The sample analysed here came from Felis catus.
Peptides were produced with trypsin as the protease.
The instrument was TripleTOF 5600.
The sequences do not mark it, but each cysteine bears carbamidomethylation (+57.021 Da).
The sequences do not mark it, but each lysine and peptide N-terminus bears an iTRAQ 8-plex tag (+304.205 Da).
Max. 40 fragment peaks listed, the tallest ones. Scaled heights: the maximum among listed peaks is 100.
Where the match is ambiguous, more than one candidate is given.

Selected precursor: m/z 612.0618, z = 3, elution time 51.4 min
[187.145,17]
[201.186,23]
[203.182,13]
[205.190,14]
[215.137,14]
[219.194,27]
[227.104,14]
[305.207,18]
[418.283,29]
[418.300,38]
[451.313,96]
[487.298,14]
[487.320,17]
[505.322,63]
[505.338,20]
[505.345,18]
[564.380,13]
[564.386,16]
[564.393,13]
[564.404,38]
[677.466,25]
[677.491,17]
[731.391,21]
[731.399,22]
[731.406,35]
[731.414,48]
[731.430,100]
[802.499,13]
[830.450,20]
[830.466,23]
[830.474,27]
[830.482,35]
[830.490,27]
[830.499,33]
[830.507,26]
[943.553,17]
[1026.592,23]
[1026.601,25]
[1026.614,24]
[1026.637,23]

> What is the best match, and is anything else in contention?
1. LSPEVLTLLIK | high, 99%

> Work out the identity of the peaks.
y1 451.31; y2 564.40; y3 677.49; b1 418.30; b2 505.32; b4 731.43; b5 830.49; b2-H2O 487.32; b7-H2O 1026.61; a5 802.50